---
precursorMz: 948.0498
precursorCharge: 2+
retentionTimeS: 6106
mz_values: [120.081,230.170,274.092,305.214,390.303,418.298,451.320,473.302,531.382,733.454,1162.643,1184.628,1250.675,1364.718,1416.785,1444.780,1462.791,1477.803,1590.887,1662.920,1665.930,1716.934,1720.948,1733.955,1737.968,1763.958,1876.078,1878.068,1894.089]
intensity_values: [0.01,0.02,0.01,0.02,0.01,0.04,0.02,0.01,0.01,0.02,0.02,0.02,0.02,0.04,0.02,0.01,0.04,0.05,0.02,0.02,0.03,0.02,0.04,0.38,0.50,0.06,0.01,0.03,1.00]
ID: (tmtpro)-LINSMVAEFLK(tmtpro) with a sodium ion in place of a proton (+21.982 Da); the site is not settled [toss-up]
Measured neutral mass: 1894.085 Da
What each peak is: 1477.803 is y10; 1364.718 is y9; 418.298 is b1; 451.320 is y1; 1416.785 is a10; 305.214 is intact tag; 1184.628 is b8; 1250.675 is y8; 1444.780 is b10; 531.382 is b2; 120.081 is Imm-F; 390.303 is a1

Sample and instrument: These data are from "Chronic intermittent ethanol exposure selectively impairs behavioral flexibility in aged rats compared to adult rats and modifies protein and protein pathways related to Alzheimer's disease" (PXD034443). The sample was sourced from Rattus norvegicus. The sample: material: hippocampus; time: young adult (8 weeks old at start); tmt mix: ethanol gavage and water gavage rats; fraction: 22. The protease used was trypsin. Instrument = Q Exactive HF.